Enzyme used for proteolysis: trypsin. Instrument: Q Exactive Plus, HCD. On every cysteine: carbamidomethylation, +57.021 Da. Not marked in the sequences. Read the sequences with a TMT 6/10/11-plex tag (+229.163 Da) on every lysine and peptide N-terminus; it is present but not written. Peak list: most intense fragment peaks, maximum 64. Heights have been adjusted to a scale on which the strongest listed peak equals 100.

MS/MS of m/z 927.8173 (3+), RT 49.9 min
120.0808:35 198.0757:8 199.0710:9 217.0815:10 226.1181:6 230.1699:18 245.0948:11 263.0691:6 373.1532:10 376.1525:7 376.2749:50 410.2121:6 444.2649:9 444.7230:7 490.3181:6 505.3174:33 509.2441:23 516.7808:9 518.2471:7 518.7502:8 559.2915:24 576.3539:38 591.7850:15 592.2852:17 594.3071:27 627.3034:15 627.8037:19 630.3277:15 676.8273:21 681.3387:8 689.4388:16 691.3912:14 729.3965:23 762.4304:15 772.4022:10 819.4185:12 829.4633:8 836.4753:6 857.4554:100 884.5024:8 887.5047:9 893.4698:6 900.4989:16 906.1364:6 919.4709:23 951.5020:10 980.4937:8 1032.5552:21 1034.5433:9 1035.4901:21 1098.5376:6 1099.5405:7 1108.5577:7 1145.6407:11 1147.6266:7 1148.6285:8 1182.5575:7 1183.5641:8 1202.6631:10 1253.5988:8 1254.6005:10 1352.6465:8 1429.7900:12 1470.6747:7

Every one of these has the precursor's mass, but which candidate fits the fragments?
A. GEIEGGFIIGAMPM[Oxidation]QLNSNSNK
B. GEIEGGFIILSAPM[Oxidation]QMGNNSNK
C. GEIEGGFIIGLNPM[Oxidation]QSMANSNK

C fits best.

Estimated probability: 99%
Assignments:
m/z 376.27: y1
m/z 490.32: y2
m/z 691.39: y4
m/z 762.43: y5
m/z 893.47: y6
m/z 980.49: y7
m/z 1108.56: y8
m/z 1352.65: y10
m/z 676.83: y10++
m/z 772.40: b6
m/z 919.47: b7
m/z 1032.56: b8
m/z 1145.64: b9
m/z 1202.66: b10
m/z 1429.79: b12
m/z 373.15: internal PM[Oxidation]Q
m/z 120.08: Imm-F
m/z 230.17: intact tag
Likely also present: GYGSPQSEFASEVLM[Oxidation]DM[Oxidation]LAEK, 3+, precursor 927.13. Ions: y2 505.32, y3 576.35, b4 594.31, y4 689.44, b6 819.42, y5 836.48, y6 951.50, b8 1035.49, y7 1098.54, b9 1182.56, b10 1253.60